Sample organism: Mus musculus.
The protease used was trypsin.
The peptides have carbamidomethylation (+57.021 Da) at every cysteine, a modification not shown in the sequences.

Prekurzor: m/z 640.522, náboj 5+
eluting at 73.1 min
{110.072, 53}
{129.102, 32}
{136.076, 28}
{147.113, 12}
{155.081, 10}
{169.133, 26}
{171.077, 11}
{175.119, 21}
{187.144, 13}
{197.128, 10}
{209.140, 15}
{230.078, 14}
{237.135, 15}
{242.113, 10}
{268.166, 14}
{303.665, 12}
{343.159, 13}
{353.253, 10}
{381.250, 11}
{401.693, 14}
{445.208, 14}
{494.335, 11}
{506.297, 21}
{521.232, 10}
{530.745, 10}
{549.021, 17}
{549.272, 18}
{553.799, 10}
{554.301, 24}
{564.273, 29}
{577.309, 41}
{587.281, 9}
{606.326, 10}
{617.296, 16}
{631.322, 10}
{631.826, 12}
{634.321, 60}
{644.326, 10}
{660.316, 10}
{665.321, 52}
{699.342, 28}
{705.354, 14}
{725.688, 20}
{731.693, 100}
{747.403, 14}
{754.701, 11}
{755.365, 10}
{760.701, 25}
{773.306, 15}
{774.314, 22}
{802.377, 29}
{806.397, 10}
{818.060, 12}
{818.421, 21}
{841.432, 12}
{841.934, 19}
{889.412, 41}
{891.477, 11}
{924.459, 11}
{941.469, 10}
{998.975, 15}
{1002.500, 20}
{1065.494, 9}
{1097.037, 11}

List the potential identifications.
YKDNIIATSPVDSNHQQATLLSHTSSSQR - almost certain, 99%

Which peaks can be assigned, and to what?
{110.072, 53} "immonium H"
{129.102, 32} "none"
{136.076, 28} "immonium Y"
{147.113, 12} "none"
{155.081, 10} "none"
{169.133, 26} "internal-PV-CO"
{171.077, 11} "none"
{175.119, 21} "y1"
{187.144, 13} "none"
{197.128, 10} "internal-PV"
{209.140, 15} "none"
{230.078, 14} "internal-DN"
{237.135, 15} "none"
{242.113, 10} "none"
{268.166, 14} "none"
{303.665, 12} "none"
{343.159, 13} "internal-DNI"
{353.253, 10} "none"
{381.250, 11} "none"
{401.693, 14} "y7++"
{445.208, 14} "y8++"
{494.335, 11} "none"
{506.297, 21} "none"
{521.232, 10} "b4"
{530.745, 10} "none"
{549.021, 17} "none"
{549.272, 18} "none"
{553.799, 10} "none"
{554.301, 24} "none"
{564.273, 29} "y5"
{577.309, 41} "none"
{587.281, 9} "none"
{606.326, 10} "a5"
{617.296, 16} "b5-NH3"
{631.322, 10} "none"
{631.826, 12} "none"
{634.321, 60} "b5"
{644.326, 10} "none"
{660.316, 10} "none"
{665.321, 52} "y6"
{699.342, 28} "y19+++"
{705.354, 14} "none"
{725.688, 20} "none"
{731.693, 100} "y20+++"
{747.403, 14} "b6"
{754.701, 11} "none"
{755.365, 10} "none"
{760.701, 25} "y21+++"
{773.306, 15} "none"
{774.314, 22} "none"
{802.377, 29} "y7"
{806.397, 10} "none"
{818.060, 12} "y23+++"
{818.421, 21} "none"
{841.432, 12} "none"
{841.934, 19} "none"
{889.412, 41} "y8"
{891.477, 11} "none"
{924.459, 11} "none"
{941.469, 10} "y17++"
{998.975, 15} "y18++"
{1002.500, 20} "y9"
{1065.494, 9} "none"
{1097.037, 11} "y20++"

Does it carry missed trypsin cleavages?
The peptide has 1, after K2.

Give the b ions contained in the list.
b4, b5 and b6.

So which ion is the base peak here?
mz=731.693; ion=y20+++; description=the last 20 residues (PVDSNHQQATLLSHTSSSQR), charge 3+

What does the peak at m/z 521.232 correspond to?
Identity of m/z 521.232: b4 - the first 4 residues (YKDN), charge 1+.